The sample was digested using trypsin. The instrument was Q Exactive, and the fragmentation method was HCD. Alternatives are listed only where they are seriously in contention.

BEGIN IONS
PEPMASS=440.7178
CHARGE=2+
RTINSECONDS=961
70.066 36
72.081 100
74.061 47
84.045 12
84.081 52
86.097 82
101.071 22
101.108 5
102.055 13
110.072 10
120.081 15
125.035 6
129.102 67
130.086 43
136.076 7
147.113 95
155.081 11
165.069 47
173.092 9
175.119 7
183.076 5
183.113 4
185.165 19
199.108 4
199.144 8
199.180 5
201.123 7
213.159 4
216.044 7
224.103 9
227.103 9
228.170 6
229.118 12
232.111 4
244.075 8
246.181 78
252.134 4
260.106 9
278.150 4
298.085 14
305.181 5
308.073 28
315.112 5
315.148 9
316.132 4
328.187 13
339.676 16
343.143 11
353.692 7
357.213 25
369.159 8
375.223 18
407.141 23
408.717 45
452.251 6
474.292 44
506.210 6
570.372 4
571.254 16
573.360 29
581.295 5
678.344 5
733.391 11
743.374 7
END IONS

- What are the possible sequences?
  M[Oxidation]C[Carbamidomethyl]VVEVK (almost certain)

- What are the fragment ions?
  72.081 [immonium V], 147.113 [y1], 246.181 [y2], 129.102 [y1-H2O], 84.081 [immonium K-NH3], 408.717 [parent-CH4SO++], 474.292 [y4], 130.086 [y1-NH3], 573.360 [y5], 308.073 [b2], 357.213 [y3-H2O], 407.141 [b3], 375.223 [y3], 571.254 [b5-CH4SO], 102.055 [immonium E], 328.187 [internal VVE], 84.045 [immonium E-H2O], 343.143 [b3-CH4SO], 733.391 [y6], 244.075 [b2-CH4SO], 506.210 [b4], 228.170 [y2-H2O], 101.108 [immonium K]

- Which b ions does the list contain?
  b2, b3 and b4.

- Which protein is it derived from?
  Hydrogenase, Fe-only (Cthe_0342, A3DCA1, Acetivibrio thermocellus), residues 49 to 55 (shared; other genes: 1).

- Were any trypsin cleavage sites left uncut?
  Zero missed sites.